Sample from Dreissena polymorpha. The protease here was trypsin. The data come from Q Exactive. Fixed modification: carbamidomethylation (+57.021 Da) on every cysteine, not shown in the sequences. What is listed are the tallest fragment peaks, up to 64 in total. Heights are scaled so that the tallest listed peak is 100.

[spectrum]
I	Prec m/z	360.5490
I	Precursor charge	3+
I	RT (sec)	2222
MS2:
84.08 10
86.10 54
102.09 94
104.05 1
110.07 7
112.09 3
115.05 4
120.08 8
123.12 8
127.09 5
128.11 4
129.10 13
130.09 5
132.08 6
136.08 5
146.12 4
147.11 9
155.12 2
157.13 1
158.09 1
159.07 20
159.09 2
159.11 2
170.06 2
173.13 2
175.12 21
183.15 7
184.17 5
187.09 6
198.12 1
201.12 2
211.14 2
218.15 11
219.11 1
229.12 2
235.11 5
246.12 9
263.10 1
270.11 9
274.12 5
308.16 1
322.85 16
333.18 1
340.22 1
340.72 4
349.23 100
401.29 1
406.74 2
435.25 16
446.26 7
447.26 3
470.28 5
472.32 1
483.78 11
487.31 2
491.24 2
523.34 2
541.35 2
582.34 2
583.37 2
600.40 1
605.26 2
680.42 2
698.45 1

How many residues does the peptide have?
The peptide is 10 residues long.

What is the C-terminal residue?
Arginine, i.e. R.

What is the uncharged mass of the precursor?
1078.625 Da, found by subtracting 1.00728 from the m/z and multiplying the difference by 3.

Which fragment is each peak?
m/z 175.12: y1
m/z 487.31: y4
m/z 600.40: y5
m/z 349.23: y6++
m/z 406.74: y7++
m/z 435.25: y8++
m/z 483.78: y9++
m/z 322.85: y9+++
m/z 211.14: b2
m/z 158.09: y1-NH3
m/z 470.28: y4-NH3
m/z 583.37: y5-NH3
m/z 680.42: y6-NH3
m/z 340.72: y6-NH3++
m/z 183.15: a2
m/z 270.11: int(PGD)
m/z 523.34: int(PLGVR)
m/z 86.10: immonium L/I
m/z 112.09: immonium R-NH3

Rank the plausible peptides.
1. LPGDPLGVRR 99%